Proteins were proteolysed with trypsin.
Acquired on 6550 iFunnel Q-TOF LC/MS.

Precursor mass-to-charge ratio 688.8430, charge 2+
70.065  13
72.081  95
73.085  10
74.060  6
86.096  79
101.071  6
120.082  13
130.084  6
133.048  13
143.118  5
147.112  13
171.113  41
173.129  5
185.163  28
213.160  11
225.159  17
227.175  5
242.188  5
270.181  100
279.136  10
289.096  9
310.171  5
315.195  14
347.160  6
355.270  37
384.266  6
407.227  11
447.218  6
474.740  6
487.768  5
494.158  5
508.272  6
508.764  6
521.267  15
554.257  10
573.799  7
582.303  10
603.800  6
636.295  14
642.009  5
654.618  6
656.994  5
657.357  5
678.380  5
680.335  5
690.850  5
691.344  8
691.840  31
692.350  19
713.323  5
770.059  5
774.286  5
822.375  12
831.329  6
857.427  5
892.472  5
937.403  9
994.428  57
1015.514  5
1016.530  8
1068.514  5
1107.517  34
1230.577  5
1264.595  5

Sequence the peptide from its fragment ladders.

The 2+ precursor ion, m/z 688.8430, has neutral mass 1375.671 Da.

Series: y; read from: C-terminus; start: water plus a proton (19.018):
y1 147.112: +128.094 = K
y2 310.171: +163.059 = Y
y3 407.227: +97.056 = P
y4 521.267: +114.040 = N
y5 636.295: +115.028 = D
y6 822.375: +186.080 = W
y7 937.403: +115.028 = D
y8 994.428: +57.025 = G
y9 1107.517: +113.089 = L/I
Gap from the last y ion to MH+: 269.16 = a gap of unknown composition

b series, read from the N-terminus, starting from a proton (1.007):
b2 171.113: +170.106 = a gap, perhaps A + V, or G + L/I
b3 270.181: +99.068 = V
b(n) 1230.577: +960.396 = a gap of unknown composition
(MH+ - H2O) less the final b ion: 128.09 = K

The steps fix {170.106}VLGDWDNPYK, where a mass stands for residues that they leave open. Mass does not tell L from I, so L stands for either.

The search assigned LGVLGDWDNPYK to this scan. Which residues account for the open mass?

LG accounts for the 170.106 gap (calc. 170.106).
The whole peptide comes to 1375.677 Da, against 1375.671 measured.

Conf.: near certain, 99%
Ions assigned:
70.065	imm P
72.081	imm V
73.085	imm V isotope
86.096	imm L/I
143.118	a_2
147.112	y_1
171.113	b_2
185.163	int(VL-CO)
213.160	int(VL)
242.188	a_3
270.181	b_3
310.171	y_2
407.227	y_3
521.267	y_4
554.257	y_9 2+
603.800	y_10 2+
636.295	y_5
680.335	parent-NH3 2+
822.375	y_6
937.403	y_7
994.428	y_8
1107.517	y_9
1230.577	b_11